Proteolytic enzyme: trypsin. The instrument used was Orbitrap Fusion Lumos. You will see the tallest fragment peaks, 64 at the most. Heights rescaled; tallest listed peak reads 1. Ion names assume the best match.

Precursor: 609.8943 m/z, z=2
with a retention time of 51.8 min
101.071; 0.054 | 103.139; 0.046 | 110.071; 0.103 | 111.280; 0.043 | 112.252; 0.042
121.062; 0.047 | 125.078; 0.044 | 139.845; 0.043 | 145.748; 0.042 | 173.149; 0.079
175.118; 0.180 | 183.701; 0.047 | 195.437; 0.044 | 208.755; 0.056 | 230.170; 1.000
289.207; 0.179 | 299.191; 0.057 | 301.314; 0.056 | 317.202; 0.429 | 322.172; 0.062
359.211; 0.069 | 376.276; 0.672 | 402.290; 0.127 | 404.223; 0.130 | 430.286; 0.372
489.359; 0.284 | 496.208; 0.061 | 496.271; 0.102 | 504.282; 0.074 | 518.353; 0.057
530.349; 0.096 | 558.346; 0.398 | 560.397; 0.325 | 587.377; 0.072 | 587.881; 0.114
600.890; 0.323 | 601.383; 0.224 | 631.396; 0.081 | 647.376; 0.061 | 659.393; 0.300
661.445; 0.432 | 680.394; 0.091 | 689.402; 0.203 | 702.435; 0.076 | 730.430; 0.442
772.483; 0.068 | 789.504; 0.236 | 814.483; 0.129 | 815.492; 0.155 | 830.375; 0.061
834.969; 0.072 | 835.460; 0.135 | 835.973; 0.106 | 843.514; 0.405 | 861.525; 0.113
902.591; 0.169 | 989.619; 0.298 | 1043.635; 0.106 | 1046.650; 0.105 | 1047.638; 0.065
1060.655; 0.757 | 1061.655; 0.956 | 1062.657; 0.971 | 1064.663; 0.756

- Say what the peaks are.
  376.276 = y1 | 489.359 = y2 | 560.397 = y3 | 661.445 = y4 | 789.504 = y5 | 902.591 = y6 | 317.202 = b1 | 430.286 = b2 | 558.346 = b3 | 659.393 = b4 | 730.430 = b5 | 843.514 = b6 | 772.483 = y5-NH3 | 289.207 = a1 | 402.290 = a2 | 530.349 = a3 | 631.396 = a4 | 702.435 = a5 | 600.890 = prec-H2O++ | 601.383 = prec-NH3++ | 101.071 = immonium Q | 230.170 = intact tag

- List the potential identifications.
  * [TMT6plex]-SLQTALK[TMT6plex] (0.99)

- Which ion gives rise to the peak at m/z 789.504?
  m/z 789.504, ion y5, the last 5 residues (QTALK), charge 1+.